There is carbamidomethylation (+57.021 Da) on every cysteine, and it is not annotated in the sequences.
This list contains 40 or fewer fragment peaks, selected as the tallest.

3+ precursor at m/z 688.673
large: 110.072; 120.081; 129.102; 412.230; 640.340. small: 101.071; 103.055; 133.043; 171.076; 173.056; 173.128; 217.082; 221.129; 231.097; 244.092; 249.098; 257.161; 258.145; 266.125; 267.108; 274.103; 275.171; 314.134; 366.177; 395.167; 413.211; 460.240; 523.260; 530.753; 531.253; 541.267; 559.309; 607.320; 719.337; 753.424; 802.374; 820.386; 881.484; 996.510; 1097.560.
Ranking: {"KTETVCTFTDGALVQ(+0.98)HQK": 0.98}
Modifications: deamidation on Q15 | Chemical formula: C88H142N24O31S | Calculated mass: 2062.9994 Da | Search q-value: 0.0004 | From protein: Fatty acid-binding protein 5 (Fabp5, P55053) | Position in protein: 82-99 | Organism: Rattus norvegicus | Observed mass: 2062.997 Da | Order taken from the database: K1-T4, G11-A12, Q17-K18
Peak identities:
mz,ion
101.07,immonium Q
110.07,immonium H
120.08,immonium F
129.10,y1-18
133.04,immonium C(cam)
173.06,int. DG
217.08,int. TD
231.10,int. TE
244.09,int. DGA
257.16,y2-18
258.15,y2-17
266.13,int. HQ
267.11,int. Q(+0.98)H
274.10,int. TDG
275.17,y2
366.18,int. VQ(+0.98)H
395.17,int. Q(+0.98)HQ
412.23,y3
460.24,b4
523.26,y4-18
541.27,y4
559.31,b5
640.34,y5
719.34,b6
753.42,y6
802.37,b7-18
820.39,b7
881.48,y8
996.51,y9
1097.56,y10

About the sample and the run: Source species: Rattus norvegicus. Digestion of the proteins employed trypsin.